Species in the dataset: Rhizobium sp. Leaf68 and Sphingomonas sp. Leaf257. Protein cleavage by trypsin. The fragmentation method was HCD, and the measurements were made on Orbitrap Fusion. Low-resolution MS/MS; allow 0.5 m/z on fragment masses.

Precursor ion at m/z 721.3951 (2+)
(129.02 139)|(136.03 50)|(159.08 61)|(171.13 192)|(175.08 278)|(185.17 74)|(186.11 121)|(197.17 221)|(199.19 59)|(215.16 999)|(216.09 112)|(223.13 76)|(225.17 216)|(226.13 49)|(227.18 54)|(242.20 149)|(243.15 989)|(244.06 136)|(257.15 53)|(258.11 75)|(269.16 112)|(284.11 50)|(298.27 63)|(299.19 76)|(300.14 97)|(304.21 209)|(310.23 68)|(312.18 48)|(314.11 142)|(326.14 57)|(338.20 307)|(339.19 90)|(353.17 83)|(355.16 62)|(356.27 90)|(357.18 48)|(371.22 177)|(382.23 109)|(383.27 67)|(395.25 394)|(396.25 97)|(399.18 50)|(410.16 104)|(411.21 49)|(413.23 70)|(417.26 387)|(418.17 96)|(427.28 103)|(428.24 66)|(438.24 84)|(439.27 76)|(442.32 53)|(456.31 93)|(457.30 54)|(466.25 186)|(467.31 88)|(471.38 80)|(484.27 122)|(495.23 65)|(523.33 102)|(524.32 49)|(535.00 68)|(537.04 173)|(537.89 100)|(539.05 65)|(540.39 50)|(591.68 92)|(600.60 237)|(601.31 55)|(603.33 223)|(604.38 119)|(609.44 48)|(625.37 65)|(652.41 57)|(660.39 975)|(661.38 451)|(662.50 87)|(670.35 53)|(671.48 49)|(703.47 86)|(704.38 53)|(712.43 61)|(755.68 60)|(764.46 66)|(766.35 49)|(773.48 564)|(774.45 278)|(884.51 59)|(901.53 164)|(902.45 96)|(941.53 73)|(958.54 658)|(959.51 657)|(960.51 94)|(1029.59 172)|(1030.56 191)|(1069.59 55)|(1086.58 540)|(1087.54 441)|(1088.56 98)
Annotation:
m/z 159.08: immonium W
m/z 175.08: y1
m/z 215.16: a2
m/z 225.17: b2-H2O
m/z 243.15: b2
m/z 304.21: y2
m/z 338.20: b3-H2O
m/z 356.27: b3
m/z 395.25: b4-H2O
m/z 396.25: b4-H2O iso1
m/z 399.18: y3-H2O
m/z 413.23: b4
m/z 417.26: y3
m/z 418.17: y3 iso1
m/z 456.31: a5
m/z 466.25: b5-H2O
m/z 484.27: b5
m/z 523.33: b6-H2O
m/z 600.60: y11++
m/z 603.33: y4
m/z 652.41: b7-NH3
m/z 660.39: y5
m/z 661.38: y5 iso1
m/z 712.43: parent-H2O++
m/z 764.46: b8-H2O
m/z 773.48: y6
m/z 774.45: y6 iso1
m/z 884.51: y7-NH3
m/z 901.53: y7
m/z 902.45: y7 iso1
m/z 941.53: y8-NH3
m/z 958.54: y8
m/z 1029.59: y9
m/z 1069.59: y10-NH3
m/z 1086.58: y10
m/z 1087.54: y10 iso1
Leading candidate: ELLGAGQLGWIER
Estimated probability: 0.99
Alternative assignments: -
Mods: none; Molecular formula: C65H104N18O19; Theoretical neutral mass: 1440.7725 Da; Mass error: +2.2 ppm; Share of listed intensity explained: 62%; Backbone bonds with an ion: 11 of 12; Order not fixed by the main ion series: E1-L2